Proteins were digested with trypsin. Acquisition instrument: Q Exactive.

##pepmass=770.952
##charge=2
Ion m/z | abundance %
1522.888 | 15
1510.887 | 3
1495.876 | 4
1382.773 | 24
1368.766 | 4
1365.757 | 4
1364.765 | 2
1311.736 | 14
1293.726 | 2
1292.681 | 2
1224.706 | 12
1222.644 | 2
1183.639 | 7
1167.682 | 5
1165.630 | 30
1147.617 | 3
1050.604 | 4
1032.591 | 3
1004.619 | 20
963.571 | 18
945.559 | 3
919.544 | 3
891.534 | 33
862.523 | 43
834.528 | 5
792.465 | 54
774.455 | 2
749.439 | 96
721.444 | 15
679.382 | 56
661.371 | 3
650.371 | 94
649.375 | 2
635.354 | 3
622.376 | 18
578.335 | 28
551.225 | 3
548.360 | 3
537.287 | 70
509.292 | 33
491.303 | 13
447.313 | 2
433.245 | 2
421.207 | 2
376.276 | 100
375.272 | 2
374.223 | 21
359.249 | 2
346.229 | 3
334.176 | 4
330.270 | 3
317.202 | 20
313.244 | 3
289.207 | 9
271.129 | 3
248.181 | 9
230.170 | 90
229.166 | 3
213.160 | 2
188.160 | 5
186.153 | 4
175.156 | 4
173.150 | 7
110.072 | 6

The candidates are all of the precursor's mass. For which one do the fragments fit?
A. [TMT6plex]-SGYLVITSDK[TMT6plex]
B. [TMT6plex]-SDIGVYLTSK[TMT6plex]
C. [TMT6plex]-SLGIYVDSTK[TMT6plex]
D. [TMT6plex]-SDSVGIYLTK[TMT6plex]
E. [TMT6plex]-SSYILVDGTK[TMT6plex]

[TMT6plex]-SGYLVITSDK[TMT6plex], candidate A.

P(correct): 0.99
Peak labels: 376.276 y1, 749.439 b5, 650.371 b4, 230.170 intact tag, 537.287 b3, 679.382 y4, 792.465 y5, 862.523 b6, 891.534 y6, 509.292 a3, 1165.630 b9, 578.335 y3, 374.223 b2, 317.202 b1, 1004.619 y7, 622.376 a4, 963.571 b7, 721.444 a5, 491.303 y2, 1224.706 y9, 289.207 a1, 1167.682 y8, 834.528 a6, 334.176 GYL internal, 1050.604 b8, 346.229 a2, 1032.591 b8-H2O, 945.559 b7-H2O, 1147.617 b9-H2O, 661.371 y4-H2O, 433.245 GYLV internal, 774.455 y5-H2O, 359.249 y1-NH3, 213.160 LV internal